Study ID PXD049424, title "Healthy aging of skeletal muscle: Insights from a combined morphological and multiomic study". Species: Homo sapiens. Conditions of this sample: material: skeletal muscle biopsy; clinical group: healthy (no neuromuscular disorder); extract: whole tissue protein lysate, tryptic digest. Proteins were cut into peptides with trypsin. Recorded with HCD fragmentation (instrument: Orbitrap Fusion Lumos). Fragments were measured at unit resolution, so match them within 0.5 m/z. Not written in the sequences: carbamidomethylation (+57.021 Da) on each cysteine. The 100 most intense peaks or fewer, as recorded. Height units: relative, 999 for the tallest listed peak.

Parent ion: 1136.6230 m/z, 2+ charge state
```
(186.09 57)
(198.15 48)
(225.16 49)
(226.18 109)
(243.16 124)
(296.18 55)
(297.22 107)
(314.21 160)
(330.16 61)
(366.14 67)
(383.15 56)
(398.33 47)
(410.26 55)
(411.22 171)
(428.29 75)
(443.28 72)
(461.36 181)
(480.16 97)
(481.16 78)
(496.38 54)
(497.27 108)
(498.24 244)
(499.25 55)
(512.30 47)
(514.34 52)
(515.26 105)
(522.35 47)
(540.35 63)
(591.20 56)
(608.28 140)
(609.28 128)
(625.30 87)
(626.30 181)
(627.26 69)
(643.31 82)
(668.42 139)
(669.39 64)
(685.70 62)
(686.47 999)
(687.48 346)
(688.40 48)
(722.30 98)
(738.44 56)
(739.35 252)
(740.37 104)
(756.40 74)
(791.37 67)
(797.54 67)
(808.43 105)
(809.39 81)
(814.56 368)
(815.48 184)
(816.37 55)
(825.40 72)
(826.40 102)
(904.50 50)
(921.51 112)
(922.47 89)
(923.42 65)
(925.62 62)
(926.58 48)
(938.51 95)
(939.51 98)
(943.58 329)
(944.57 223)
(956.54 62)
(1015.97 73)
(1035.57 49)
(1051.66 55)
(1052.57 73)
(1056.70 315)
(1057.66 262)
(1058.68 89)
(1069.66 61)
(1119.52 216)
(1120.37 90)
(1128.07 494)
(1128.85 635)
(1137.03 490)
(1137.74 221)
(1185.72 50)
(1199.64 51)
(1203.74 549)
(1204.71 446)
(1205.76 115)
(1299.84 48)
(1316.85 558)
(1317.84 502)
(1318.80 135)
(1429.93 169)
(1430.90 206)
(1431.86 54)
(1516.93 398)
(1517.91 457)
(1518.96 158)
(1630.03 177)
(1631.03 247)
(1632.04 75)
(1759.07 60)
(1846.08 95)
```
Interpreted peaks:
y7	686.47
y12	1316.85
y11	1203.74
y12 isotope	1317.84
prec-H2O++	1128.07
y14 isotope	1517.91
y11 isotope	1204.71
y14	1516.93
y8	814.56
y7 isotope	687.48
y9	943.58
y10	1056.70
y10 isotope	1057.66
b7-NH3	739.35
b5-NH3	498.24
y9 isotope	944.57
b6-NH3	626.30
y5	461.36
y15	1630.03
b4-NH3	411.22
y13	1429.93
b3	314.21
y7-H2O	668.42
b2	243.16
b2-NH3	226.18
b5-H2O	497.27
b3-NH3	297.22
b5	515.26
b7-NH3 isotope	740.37
b8-NH3	826.40
b9-NH3	939.51
b9-H2O	938.51
b6-H2O	625.30
b6	643.31
b4	428.29
b7	756.40
b10-NH3	1052.57
b8-H2O	825.40
y5-H2O	443.28
b6-NH3 isotope	627.26
y8-NH3	797.54
b9	956.54
y9-H2O	925.62
b10	1069.66
b7-H2O	738.44
b4-H2O	410.26
b5-NH3 isotope	499.25
b3-H2O	296.18
b10-H2O	1051.66
b11-NH3	1199.64
y11-H2O	1185.72
b2-H2O	225.16
y12-NH3	1299.84
Putative peptide: QNANSQLSILFIEKPQGGTVK - near certain
Modifications: none
Error: +4.0 ppm
Cleavages seen: 14 of 20
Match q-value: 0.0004
Precursor neutral mass: 2271.231 Da